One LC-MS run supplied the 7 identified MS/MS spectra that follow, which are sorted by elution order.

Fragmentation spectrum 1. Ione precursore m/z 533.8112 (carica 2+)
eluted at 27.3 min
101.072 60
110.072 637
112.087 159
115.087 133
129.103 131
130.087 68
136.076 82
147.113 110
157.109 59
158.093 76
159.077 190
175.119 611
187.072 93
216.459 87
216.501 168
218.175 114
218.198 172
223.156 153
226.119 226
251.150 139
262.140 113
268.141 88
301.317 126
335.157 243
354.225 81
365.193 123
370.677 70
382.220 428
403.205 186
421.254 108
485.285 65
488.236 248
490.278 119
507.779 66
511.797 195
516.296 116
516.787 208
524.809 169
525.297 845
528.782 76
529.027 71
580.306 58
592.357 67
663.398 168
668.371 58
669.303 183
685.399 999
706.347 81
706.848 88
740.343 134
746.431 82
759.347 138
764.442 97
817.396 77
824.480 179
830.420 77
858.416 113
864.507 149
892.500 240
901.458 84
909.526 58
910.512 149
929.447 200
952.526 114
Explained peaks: {"175.12": "y1", "685.40": "y6", "421.25": "y7++", "485.29": "y8++", "226.12": "b2", "382.22": "b3", "592.36": "b5", "663.40": "b6", "764.44": "b7", "892.50": "b8", "157.11": "y1-H2O", "158.09": "y1-NH3", "668.37": "y6-NH3", "824.48": "y7-NH3", "952.53": "y8-NH3", "365.19": "b3-NH3", "746.43": "b7-H2O", "354.23": "a3", "864.51": "a8", "524.81": "parent-H2O++", "525.30": "parent-NH3++", "101.07": "Q immonium", "112.09": "R-NH3 immonium"}
Assignment: PQRPIATQR (0.99)
Mods: none
Elemental formula: C45H79N17O13
Termini: one end was not made by the enzyme

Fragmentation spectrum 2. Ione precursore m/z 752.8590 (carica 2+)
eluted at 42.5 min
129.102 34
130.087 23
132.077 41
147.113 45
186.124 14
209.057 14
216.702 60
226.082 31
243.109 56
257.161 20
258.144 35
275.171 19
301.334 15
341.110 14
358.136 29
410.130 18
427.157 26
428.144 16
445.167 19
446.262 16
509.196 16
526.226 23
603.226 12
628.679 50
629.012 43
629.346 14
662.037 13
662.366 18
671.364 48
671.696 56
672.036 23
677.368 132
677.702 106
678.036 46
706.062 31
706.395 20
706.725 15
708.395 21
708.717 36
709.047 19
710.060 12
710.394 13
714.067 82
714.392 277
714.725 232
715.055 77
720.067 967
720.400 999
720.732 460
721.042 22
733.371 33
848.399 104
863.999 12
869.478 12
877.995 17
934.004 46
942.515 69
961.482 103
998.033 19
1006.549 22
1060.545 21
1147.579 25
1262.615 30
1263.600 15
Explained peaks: {"147.11": "y1", "446.26": "y4", "733.37": "y7", "848.40": "y8", "961.48": "y9", "1060.55": "y10", "1147.58": "y11", "1262.62": "y12", "243.11": "b2", "358.14": "b3", "445.17": "b4", "129.10": "y1-H2O", "130.09": "y1-NH3", "226.08": "b2-NH3", "341.11": "b3-NH3", "427.16": "b4-H2O", "428.14": "b4-NH3", "526.23": "b5-H2O"}
Assignment: NQDSVIN[Deamidated]GTEAEVK (0.90)
Mods: deamidation on N7
Elemental formula: C61H101N17O27

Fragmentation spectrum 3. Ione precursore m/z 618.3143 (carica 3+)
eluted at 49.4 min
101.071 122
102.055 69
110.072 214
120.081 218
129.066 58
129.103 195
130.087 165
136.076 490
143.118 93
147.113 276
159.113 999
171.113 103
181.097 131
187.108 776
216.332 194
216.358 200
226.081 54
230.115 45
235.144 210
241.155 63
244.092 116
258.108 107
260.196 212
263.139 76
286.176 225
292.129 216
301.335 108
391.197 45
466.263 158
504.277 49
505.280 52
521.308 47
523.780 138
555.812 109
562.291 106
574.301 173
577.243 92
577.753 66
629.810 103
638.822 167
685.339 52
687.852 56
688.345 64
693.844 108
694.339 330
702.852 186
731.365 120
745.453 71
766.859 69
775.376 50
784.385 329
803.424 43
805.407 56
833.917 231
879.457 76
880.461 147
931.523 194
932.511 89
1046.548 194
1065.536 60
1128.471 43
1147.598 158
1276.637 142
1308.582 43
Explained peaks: {"147.11": "y1", "260.20": "y2", "745.45": "y6", "931.52": "y8", "466.26": "y8++", "1046.55": "y9", "523.78": "y9++", "1147.60": "y10", "574.30": "y10++", "1276.64": "y11", "638.82": "y11++", "702.85": "y12++", "784.39": "y13++", "833.92": "y14++", "187.11": "b2", "286.18": "b3", "129.10": "y1-H2O", "130.09": "y1-NH3", "693.84": "y12-H2O++", "694.34": "y12-NH3++", "775.38": "y13-H2O++", "159.11": "a2", "230.12": "QE-CO internal", "235.14": "VY-CO internal", "258.11": "QE internal", "263.14": "VY internal", "292.13": "YQ internal", "391.20": "VYQ internal", "101.07": "Q immonium", "102.06": "E immonium", "136.08": "Y immonium"}
Assignment: SVVYQETN[Deamidated]GETRVEIK (0.99)
Mods: deamidation on N8
Elemental formula: C79H129N21O30

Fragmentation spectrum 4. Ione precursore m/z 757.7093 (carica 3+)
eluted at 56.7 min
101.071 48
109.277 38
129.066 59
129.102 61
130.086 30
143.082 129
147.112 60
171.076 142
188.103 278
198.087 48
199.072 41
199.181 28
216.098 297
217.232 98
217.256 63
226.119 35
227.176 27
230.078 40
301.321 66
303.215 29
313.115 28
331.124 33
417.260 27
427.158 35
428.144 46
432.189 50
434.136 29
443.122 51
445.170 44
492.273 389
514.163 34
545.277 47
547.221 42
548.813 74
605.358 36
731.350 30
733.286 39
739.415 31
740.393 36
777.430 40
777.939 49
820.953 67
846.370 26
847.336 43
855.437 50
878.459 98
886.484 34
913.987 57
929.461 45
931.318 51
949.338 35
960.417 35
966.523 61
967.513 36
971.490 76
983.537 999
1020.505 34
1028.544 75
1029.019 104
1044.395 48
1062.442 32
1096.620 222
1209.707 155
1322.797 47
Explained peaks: {"147.11": "y1", "303.22": "y2", "417.26": "y3", "886.48": "y7", "983.54": "y8", "492.27": "y8++", "1096.62": "y9", "548.81": "y9++", "1209.71": "y10", "605.36": "y10++", "1322.80": "y11", "777.43": "y13++", "820.95": "y14++", "878.46": "y15++", "913.99": "y16++", "971.49": "y17++", "216.10": "b2", "445.17": "b4", "949.34": "b9", "129.10": "y1-H2O", "130.09": "y1-NH3", "966.52": "y8-NH3", "198.09": "b2-H2O", "199.07": "b2-NH3", "313.12": "b3-NH3", "427.16": "b4-H2O", "428.14": "b4-NH3", "931.32": "b9-H2O", "1044.40": "b10-H2O", "188.10": "a2", "199.18": "II-CO internal", "226.12": "PQ internal", "227.18": "II internal", "230.08": "ND internal", "331.12": "TND internal", "432.19": "SCQI internal", "434.14": "N[Deamidated]SCQ internal", "101.07": "Q immonium"}
Assignment: NTNDAN[Deamidated]SCQIIIPQNQVNRK (0.98)
Mods: deamidation on N6
Elemental formula: C92H155N31O34S

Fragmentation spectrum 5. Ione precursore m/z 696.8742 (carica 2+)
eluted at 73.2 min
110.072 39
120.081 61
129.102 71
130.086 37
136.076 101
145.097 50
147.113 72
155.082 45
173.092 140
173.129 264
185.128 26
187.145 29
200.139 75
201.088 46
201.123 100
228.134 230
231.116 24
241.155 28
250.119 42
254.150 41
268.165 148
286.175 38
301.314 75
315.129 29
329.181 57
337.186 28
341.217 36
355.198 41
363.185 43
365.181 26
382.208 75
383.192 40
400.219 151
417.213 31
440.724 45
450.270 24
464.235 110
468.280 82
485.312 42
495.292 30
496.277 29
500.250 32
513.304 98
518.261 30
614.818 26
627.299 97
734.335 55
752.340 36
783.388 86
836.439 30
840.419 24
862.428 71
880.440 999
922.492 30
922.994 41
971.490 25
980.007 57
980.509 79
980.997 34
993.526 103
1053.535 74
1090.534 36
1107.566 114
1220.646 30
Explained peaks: {"147.11": "y1", "363.19": "y3", "464.24": "y4", "627.30": "y5", "783.39": "y7", "880.44": "y8", "440.72": "y8++", "993.53": "y9", "1107.57": "y10", "1220.65": "y11", "173.09": "b2", "286.18": "b3", "400.22": "b4", "513.30": "b5", "129.10": "y1-H2O", "130.09": "y1-NH3", "862.43": "y8-H2O", "1090.53": "y10-NH3", "155.08": "b2-H2O", "268.17": "b3-H2O", "382.21": "b4-H2O", "383.19": "b4-NH3", "495.29": "b5-H2O", "496.28": "b5-NH3", "145.10": "a2", "200.14": "LN-CO internal", "228.13": "LN internal", "254.15": "PGV internal", "329.18": "TLN internal", "341.22": "LNL internal", "417.21": "PGVY internal", "518.26": "PGVYT internal", "136.08": "Y immonium"}
Assignment: ATLNLPGVYTSEK (0.99)
Mods: none
Elemental formula: C62H101N15O21

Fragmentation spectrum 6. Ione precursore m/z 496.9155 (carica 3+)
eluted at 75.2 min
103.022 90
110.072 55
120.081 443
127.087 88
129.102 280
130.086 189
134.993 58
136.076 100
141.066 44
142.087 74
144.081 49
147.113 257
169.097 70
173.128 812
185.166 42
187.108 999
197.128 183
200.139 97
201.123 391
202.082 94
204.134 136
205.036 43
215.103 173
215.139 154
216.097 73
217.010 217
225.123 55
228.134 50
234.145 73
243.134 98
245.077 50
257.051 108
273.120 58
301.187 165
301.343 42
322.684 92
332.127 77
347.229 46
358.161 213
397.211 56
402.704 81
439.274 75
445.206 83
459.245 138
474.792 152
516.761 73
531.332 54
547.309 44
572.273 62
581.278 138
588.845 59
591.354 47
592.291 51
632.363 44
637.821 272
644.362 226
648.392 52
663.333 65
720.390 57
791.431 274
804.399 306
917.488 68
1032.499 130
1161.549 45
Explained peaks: {"147.11": "y1", "204.13": "y2", "804.40": "y6", "402.70": "y6++", "917.49": "y7", "459.25": "y7++", "1032.50": "y8", "516.76": "y8++", "1161.55": "y9", "581.28": "y9++", "637.82": "y10++", "215.10": "b2", "129.10": "y1-H2O", "130.09": "y1-NH3", "572.27": "y9-H2O++", "187.11": "a2", "358.16": "LED internal"}
Assignment: DVLEDIPRW[Dioxidation]EGK (0.85)
Mods: dioxidation on W9
Elemental formula: C65H101N17O23

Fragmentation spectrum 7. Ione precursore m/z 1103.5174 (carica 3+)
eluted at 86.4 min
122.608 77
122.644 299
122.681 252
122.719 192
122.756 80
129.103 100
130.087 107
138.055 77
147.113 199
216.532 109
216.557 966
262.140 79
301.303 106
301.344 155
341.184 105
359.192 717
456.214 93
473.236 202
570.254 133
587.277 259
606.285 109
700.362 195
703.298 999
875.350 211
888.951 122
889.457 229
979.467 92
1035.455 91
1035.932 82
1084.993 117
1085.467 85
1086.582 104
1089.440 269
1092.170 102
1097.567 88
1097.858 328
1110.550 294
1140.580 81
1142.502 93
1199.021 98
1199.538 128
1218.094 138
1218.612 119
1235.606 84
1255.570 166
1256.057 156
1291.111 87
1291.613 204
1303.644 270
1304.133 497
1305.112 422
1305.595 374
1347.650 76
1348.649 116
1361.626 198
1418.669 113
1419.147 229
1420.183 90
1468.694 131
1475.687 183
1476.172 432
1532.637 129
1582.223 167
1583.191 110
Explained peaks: {"147.11": "y1", "262.14": "y2", "359.19": "y3", "473.24": "y4", "587.28": "y5", "700.36": "y6", "1140.58": "y11", "888.95": "y16++", "1110.55": "y20++", "1303.64": "y24++", "703.30": "b5", "875.35": "b7", "1089.44": "b9", "1532.64": "b13", "1035.46": "b17++", "1084.99": "b18++", "1199.02": "b21++", "1255.57": "b22++", "1305.11": "b23++", "1361.63": "b24++", "1418.67": "b25++", "1475.69": "b26++", "129.10": "y1-H2O", "130.09": "y1-NH3", "341.18": "y3-H2O", "456.21": "b3-H2O", "570.25": "b4-H2O", "1097.86": "parent-NH3+++", "889.46": "y16++ iso1"}
Assignment: WRMNN[Deamidated]GDVDLTNDRYSMVGGNLVINNPDK (0.90); alternatively WRMN[Deamidated]NGDVDLTNDRYSMVGGNLVINNPDK (0.05)
Mods: deamidation on N5
Elemental formula: C139H218N42O48S2

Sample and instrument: Taxonomy: Mus musculus. Sample details: strain: C57BL/10J; extract: SDS lysate, MED FASP LysC and trypsin digest. Peptides were produced with trypsin as the protease. How were the spectra acquired? On Q Exactive HF, using HCD.